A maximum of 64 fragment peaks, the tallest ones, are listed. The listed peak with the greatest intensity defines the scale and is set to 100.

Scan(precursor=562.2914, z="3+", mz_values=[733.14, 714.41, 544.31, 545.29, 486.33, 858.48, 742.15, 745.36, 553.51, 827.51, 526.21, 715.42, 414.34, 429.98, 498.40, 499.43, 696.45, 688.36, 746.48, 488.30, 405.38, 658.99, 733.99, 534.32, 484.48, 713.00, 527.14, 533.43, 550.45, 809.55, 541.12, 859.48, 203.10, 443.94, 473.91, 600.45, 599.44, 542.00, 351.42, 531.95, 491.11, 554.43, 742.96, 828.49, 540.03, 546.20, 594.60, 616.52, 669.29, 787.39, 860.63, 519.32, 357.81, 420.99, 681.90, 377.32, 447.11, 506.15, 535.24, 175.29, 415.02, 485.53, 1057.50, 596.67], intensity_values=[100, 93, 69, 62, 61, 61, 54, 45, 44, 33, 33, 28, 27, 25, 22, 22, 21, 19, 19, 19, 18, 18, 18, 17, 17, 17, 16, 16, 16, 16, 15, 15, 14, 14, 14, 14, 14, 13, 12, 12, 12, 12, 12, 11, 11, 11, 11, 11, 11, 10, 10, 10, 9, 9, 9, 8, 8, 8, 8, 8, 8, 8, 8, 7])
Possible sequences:
  AMGLDSIGILDTFFGK	99%
Formula: C77H121N17O23S
Error: -1.1 ppm
Matched intensity: 44%
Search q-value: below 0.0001
Measured neutral mass: 1683.852 Da
Annotation: 498.40 y4; 714.41 y6; 357.81 y6++; 827.51 y7; 414.34 y7++; 742.15 y14++; 203.10 b2; 488.30 b5; 688.36 b7; 745.36 b8; 858.48 b9; 429.98 b9++; 486.33 b10++; 594.60 b12++; 420.99 b9-H2O++; 658.99 b13-H2O++; 175.29 a2; 599.44 y5 or y11++; 715.42 y6 isotope; 746.48 b8 isotope; 828.49 y7 isotope; 859.48 b9 isotope

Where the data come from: Species listed for the study: Bathymodiolus thermophilus and Bathymodiolus azoricus. The digesting enzyme was trypsin. Fragment m/z values are accurate only to about 0.5.